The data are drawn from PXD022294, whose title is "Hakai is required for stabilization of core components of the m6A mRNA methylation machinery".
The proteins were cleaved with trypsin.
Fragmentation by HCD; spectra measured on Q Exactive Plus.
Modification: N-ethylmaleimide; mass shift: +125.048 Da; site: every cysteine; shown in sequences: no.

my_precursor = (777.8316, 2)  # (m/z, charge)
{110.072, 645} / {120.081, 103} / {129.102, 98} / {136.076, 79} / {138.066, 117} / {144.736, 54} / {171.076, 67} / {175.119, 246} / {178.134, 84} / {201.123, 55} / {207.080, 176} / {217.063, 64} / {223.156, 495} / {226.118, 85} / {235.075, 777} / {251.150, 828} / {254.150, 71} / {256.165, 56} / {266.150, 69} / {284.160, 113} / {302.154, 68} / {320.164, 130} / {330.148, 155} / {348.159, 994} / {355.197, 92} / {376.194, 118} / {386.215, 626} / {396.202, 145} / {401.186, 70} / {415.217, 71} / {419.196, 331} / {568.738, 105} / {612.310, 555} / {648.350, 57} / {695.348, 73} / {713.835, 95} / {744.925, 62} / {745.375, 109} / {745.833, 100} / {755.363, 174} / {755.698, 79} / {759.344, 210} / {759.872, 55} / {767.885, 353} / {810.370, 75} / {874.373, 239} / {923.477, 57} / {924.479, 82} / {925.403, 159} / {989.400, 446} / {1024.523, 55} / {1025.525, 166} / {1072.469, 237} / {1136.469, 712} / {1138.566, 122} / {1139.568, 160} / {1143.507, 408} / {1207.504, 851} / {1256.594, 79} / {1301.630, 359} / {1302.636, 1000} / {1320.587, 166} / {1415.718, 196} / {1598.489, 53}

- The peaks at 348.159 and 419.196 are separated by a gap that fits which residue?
  The two peaks differ by 71.037; this matches alanine (A), residue mass 71.037.

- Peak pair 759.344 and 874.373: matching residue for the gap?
  The gap amounts to 115.029; the matching residue is aspartate (D) at residue mass 115.027.

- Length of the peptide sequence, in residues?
  13 residues.

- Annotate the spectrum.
  y1 (175.119); y3 (386.215); y5 (612.310); y6 (759.344); y7 (874.373); y8 (989.400); y9 (1136.469); y9^2 (568.738); y10 (1207.504); y11 (1320.587); b2 (235.075); b3 (348.159); b4 (419.196); y6-64 (695.348); y7-64 (810.370); y8-64 (925.403); y9-64 (1072.469); y10-64 (1143.507); y11-64 (1256.594); b2-64 (171.076); b2-18 (217.063); b3-64 (284.160); b3-18 (330.148); b4-64 (355.197); b4-18 (401.186); a2 (207.080); a3 (320.164); parent-64^2 (745.833); int(SL) (201.123); imm. F (120.081)

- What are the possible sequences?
  M[+15.9949]SLAFDDM[+15.9949]PEPNR
Est. probability: 99%

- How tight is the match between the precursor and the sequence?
  The mass error is -0.2 ppm, as the calculated m/z is 777.8318.

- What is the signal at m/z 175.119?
  The ion observed at m/z 175.119 is y1. It represents the last residue (R), charge 1+.